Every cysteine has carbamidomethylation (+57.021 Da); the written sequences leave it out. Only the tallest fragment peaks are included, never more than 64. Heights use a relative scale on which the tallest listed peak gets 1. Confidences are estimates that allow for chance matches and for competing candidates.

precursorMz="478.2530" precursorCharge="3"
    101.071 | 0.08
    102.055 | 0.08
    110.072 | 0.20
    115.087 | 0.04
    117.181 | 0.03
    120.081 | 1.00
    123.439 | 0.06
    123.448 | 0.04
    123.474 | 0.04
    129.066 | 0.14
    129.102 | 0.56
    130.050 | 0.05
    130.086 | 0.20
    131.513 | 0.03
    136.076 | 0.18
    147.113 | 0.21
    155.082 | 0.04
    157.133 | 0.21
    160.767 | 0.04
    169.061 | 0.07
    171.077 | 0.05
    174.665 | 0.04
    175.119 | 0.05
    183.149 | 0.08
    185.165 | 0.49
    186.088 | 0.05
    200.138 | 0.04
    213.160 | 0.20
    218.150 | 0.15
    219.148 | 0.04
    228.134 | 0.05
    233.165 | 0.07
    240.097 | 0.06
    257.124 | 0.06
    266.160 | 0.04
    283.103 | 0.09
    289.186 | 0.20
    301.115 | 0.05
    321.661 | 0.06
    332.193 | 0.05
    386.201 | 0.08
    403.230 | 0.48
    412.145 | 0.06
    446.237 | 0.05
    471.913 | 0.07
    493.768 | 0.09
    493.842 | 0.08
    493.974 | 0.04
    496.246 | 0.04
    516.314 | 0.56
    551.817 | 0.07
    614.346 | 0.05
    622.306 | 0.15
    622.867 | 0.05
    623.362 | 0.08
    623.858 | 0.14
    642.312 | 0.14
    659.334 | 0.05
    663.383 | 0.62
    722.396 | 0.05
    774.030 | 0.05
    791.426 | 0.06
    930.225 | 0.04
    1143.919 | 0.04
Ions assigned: y_1 +K = 147.113, y_2 +A = 218.150, y_3 +A = 289.186, y_4 +N = 403.230, y_5 +I = 516.314, y_6 +F = 663.383, y_6++ = 332.193, b_2 +VL = 213.160, b_6 = 642.312, y_1-H2O = 129.102, y_1-NH3 = 130.086, y_2-H2O = 200.138, y_4-NH3 = 386.201, a_2 = 185.165, internal-NA = 186.088, internal-IN = 228.134, internal-NAA = 257.124, internal-EGN-H2O = 283.103, internal-EGN = 301.115, internal-FINA = 446.237, immonium Q = 101.071, immonium E = 102.055, immonium F = 120.081
Putative peptide: VLEGNEQFINAAK
Conf.: confident
Modifications: none
Chemical formula: C63H101N17O21
Theoretical neutral mass: 1431.7358 Da
Precursor mass error: +1.0 ppm
Measured neutral mass: 1431.737 Da
Residues the ladder does not order: V1-L2, E3-E6

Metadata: Material from Homo sapiens was analysed. Experimental condition: clinical group: acute myeloid leukemia; method: Q Exactive LC-MS/MS. Precursor fragmentation: HCD.